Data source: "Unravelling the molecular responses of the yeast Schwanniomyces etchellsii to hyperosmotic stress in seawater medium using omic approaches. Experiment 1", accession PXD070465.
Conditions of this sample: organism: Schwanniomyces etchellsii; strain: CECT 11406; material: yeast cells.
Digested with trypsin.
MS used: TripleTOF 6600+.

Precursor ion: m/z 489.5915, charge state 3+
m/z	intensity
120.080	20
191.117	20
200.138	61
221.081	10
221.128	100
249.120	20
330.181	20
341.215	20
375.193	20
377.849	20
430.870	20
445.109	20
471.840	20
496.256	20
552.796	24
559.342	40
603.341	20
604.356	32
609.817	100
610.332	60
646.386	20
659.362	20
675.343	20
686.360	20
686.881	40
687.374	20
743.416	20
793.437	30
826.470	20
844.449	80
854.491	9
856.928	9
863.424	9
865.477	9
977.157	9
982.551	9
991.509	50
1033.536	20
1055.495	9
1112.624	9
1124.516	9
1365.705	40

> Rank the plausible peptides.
{"TFNLFANVRPC[Carbamidomethyl]K": "99%"}

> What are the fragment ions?
120.080: immonium F
221.128: a2
249.120: b2
330.181: y5^2+
496.256: y8^2+
552.796: y9^2+
609.817: y10^2+
659.362: y5
844.449: y7
991.509: y8
1365.705: y11

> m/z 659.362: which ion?
m/z 659.362: y5, the last 5 residues (VRPCK), charge 1+.

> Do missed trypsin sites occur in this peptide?
None.

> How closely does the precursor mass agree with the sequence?
Calc. m/z 489.5906, error +1.8 ppm.

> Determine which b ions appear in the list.
b2.